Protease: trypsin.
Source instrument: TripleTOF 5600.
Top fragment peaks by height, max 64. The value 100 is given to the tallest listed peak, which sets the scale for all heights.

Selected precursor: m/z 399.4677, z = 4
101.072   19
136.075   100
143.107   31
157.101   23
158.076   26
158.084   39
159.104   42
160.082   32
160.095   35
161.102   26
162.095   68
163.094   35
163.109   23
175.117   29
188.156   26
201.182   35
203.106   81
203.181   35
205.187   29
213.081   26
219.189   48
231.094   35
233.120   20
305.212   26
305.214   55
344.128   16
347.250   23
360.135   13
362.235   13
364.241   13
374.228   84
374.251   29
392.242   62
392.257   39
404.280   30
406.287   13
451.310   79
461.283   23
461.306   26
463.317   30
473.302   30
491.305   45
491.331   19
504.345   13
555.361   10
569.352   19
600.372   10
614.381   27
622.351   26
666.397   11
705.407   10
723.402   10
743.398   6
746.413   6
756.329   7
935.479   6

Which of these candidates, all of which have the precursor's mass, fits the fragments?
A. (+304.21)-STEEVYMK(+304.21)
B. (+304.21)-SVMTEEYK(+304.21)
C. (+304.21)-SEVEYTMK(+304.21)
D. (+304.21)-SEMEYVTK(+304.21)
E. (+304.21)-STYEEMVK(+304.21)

Candidate B: (+304.21)-SVMTEEYK(+304.21). Matched fragment ions of the b and y series: 2 for A, 6 for B, 2 for C, 2 for D and 2 for E.

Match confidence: 0.99
Fragment assignments:
136.075  immonium Y
305.212  tag ion
364.241  a1
392.242  b1
451.310  y1
463.317  a2
473.302  b2-H2O
491.305  b2
614.381  y2
622.351  b3
723.402  b4